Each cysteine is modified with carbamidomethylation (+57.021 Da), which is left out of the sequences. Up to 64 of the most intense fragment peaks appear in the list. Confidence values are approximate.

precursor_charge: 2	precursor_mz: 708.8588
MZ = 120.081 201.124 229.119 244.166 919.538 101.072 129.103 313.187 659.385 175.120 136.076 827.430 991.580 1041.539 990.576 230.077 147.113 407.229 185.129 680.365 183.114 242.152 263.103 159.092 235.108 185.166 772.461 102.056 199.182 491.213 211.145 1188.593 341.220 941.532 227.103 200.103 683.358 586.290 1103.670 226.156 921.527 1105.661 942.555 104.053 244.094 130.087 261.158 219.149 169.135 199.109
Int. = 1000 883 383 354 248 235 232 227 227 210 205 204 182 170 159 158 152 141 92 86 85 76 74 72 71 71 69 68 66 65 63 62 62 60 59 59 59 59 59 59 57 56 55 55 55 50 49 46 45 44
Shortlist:
#1 DLFDVFSSVYPK, probability 0.99
Mods: none | Formula: C68H97N13O20 | Theoretical neutral mass: 1415.6973 Da | Error: +4.1 ppm | Explained intensity: 58% | Bonds covered: 8 of 11 | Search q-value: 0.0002 | From protein: DHHA2 domain-containing protein (THAPSDRAFT_24568, B8CAU4) | Neutral mass: 1415.703 Da
Peak assignments: {"120.081": "immonium F", "129.103": "y1-H2O", "130.087": "y1-NH3", "136.076": "immonium Y", "147.113": "y1", "201.124": "a2", "226.156": "y2-H2O", "229.119": "b2", "235.108": "int. FS", "244.166": "y2", "261.158": "int. LF", "263.103": "int. FD", "407.229": "y3", "491.213": "b4", "586.290": "y10-NH3²⁺", "680.365": "y6", "827.430": "y7", "1041.539": "y9", "1188.593": "y10"}

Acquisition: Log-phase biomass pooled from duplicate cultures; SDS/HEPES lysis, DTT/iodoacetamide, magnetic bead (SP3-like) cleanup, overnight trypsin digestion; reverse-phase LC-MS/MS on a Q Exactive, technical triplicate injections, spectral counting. The digest was prepared with trypsin. Data were collected on Q Exactive.